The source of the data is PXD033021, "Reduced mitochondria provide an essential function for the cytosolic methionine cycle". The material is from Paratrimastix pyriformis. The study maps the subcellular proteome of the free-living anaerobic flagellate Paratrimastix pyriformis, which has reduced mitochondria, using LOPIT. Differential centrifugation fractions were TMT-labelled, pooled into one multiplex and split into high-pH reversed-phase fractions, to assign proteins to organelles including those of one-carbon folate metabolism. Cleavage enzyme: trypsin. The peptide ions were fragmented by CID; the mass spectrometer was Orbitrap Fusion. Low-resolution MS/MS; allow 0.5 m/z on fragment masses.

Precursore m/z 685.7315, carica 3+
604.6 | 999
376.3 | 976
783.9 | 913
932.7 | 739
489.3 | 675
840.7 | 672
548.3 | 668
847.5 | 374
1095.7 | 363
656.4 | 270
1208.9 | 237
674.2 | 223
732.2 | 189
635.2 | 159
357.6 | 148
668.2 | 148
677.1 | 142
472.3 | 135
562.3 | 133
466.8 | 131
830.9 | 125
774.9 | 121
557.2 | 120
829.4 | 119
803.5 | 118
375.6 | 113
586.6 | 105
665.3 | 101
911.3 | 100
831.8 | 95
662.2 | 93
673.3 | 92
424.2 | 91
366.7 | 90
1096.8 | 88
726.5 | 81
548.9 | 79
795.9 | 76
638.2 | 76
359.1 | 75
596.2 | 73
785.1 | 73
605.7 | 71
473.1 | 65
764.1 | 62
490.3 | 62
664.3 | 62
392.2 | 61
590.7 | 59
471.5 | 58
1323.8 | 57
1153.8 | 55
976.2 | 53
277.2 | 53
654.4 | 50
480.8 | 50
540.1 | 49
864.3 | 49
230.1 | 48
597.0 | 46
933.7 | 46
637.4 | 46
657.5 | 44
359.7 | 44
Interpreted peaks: [(376.3, "y1"), (489.3, "y2"), (604.6, "y3"), (366.7, "y4++"), (847.5, "y5"), (424.2, "y5++"), (480.8, "y6++"), (562.3, "y7++"), (557.2, "b3"), (656.4, "b4"), (803.5, "b5"), (932.7, "b6"), (466.8, "b6++"), (1095.7, "b7"), (548.3, "b7++"), (1208.9, "b8"), (1323.8, "b9"), (726.5, "b10++"), (783.9, "b11++"), (840.7, "b12++"), (829.4, "y5-H2O"), (774.9, "b11-H2O++"), (490.3, "y2 13C"), (605.7, "y3 13C"), (657.5, "b4 13C"), (933.7, "b6 13C"), (1096.8, "b7 13C")]
Suggested sequence: [TMT6plex]-LTLVFEYLDQDLK[TMT6plex]
Confidence: very high
PTMs: a TMT 6/10/11-plex tag on the N-terminus and a TMT 6/10/11-plex tag on K13
Error: +1.0 ppm
Share of listed intensity explained: 72%
Bond coverage: 10 of 12
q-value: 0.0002
Protein: cyclin-dependent kinase (PAPYR_7368, A0ABQ8UHM5)
Residues: 91-103
Taxon: Paratrimastix pyriformis
Neutral mass: 2054.173 Da
Residues whose order the peaks leave open: L1-L3